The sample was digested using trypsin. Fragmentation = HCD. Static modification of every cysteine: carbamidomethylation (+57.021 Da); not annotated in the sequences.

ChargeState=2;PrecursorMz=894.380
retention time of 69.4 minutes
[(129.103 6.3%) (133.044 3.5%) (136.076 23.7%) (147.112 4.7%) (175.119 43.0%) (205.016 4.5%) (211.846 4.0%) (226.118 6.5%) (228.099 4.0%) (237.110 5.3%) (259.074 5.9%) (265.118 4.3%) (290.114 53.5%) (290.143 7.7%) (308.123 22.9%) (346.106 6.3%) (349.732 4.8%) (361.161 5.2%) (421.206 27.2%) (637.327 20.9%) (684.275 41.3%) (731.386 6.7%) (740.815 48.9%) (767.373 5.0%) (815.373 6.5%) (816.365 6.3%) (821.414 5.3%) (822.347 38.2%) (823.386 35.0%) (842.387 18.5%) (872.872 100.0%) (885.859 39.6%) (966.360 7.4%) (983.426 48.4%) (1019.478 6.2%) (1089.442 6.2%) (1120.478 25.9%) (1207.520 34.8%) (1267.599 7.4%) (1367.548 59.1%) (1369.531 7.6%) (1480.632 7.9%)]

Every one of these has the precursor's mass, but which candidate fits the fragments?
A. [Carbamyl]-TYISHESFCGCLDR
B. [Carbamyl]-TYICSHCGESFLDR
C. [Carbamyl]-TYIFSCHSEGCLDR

Option B.

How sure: firm
What each peak is:
immonium C(cam): 133.044
immonium Y: 136.076
y1: 175.119
b2-H2O: 290.114
y2: 290.143
b2: 308.123
b3: 421.206
y5: 637.327
y11 2+: 684.275
y12 2+: 740.815
y13 2+: 822.347
y7: 823.386
parent-NH3 2+: 885.859
y8: 983.426
y9: 1120.478
y10: 1207.520
y11: 1367.548
y12: 1480.632